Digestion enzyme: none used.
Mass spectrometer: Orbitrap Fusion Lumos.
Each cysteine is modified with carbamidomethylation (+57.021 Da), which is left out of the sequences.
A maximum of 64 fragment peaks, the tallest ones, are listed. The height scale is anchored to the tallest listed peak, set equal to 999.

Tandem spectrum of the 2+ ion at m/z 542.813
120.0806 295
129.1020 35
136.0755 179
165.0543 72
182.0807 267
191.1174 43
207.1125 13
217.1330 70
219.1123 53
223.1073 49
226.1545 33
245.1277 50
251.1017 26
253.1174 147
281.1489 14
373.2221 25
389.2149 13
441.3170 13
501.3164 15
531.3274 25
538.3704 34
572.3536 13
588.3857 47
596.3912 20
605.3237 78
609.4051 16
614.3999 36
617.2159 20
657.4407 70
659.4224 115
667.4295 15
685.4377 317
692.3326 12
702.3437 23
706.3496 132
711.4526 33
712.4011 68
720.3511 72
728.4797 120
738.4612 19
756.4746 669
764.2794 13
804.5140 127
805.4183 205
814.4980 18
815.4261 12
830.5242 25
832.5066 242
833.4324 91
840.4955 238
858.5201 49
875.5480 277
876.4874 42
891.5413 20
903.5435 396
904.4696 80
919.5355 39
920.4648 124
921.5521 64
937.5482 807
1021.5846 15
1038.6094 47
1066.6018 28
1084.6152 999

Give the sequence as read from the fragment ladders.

Precursor: m/z 542.813; charge: 2+; neutral mass: 1083.611 Da.

With water plus a proton (19.018) as the starting point, the y ladder from the C-terminus reads:
y1 182.0807: +163.0629 = Y
y2 253.1174: +71.0367 = A
y 712.4011: +459.2837 = an open gap
y 840.4955: +128.0944 = K
y 937.5482: +97.0527 = P
Delta (MH+ - last y): 147.07 = F

Beginning at a proton (1.007), read the b ions from the N-terminus:
b2 245.1277: +244.1204 = a gap consistent with F + P, or L/I + M
b3 373.2221: +128.0944 = K
b4 501.3164: +128.0943 = K
b5 614.3999: +113.0835 = L/I
b6 685.4377: +71.0378 = A
b7 832.5066: +147.0689 = F
b8 903.5435: +71.0369 = A
The whole peptide (MH+ - H2O) lies 163.06 above the last b ion, matching Y

So the match is FPKKLAFAY, and its mass works out to 1083.612 Da. Caveat: nothing in these steps tells L from I.

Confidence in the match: 0.99
Ion assignments:
m/z 182.0807: y1
m/z 253.1174: y2
m/z 712.4011: y6
m/z 840.4955: y7
m/z 937.5482: y8
m/z 245.1277: b2
m/z 373.2221: b3
m/z 501.3164: b4
m/z 614.3999: b5
m/z 685.4377: b6
m/z 832.5066: b7
m/z 903.5435: b8
m/z 596.3912: b5-H2O
m/z 667.4295: b6-H2O
m/z 814.4980: b7-H2O
m/z 217.1330: a2
m/z 657.4407: a6
m/z 804.5140: a7
m/z 875.5480: a8
m/z 1084.6152: precursor
m/z 191.1174: internal AF-CO
m/z 219.1123: internal AF
m/z 226.1545: internal PK
m/z 441.3170: internal KKLA
m/z 538.3704: internal PKKLA
m/z 120.0806: F immonium
m/z 136.0755: Y immonium